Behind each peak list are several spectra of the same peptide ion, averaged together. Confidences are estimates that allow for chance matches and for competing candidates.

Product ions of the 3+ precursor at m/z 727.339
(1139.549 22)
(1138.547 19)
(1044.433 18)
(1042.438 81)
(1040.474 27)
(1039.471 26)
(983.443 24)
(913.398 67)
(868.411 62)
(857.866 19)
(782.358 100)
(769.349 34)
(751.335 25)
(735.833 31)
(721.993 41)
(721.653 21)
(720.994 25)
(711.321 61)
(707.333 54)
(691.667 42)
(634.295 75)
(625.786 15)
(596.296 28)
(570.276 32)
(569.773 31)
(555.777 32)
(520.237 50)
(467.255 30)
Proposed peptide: AGRPGADGSVNGVEMADEPTLH
Estimated confidence: highly likely
Molecular formula: C89H142N28O34S | Monoisotopic mass: 2178.9964 Da | Explained intensity: 78% | Backbone bonds with an ion: 9 of 21 | Residues the ladder does not order: A1-S9, N11-G12, P19-H22
Interpreted peaks: y4 467.26, b12++ 520.24, b13++ 569.77, b13++ 13C 570.28, y5 596.30, b14-NH3++ 625.79, b14++ 634.30, y6 711.32, parent-NH3+++ 721.65, parent-NH3+++ 13C 721.99, b9-H2O 751.34, b9 769.35, y7 782.36, b10 868.41, y8 913.40, b12 1039.47, b12 13C 1040.47, y9 1042.44, b13 1138.55, b13 13C 1139.55

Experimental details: organism=Zea mays. Which fragmentation method? CID.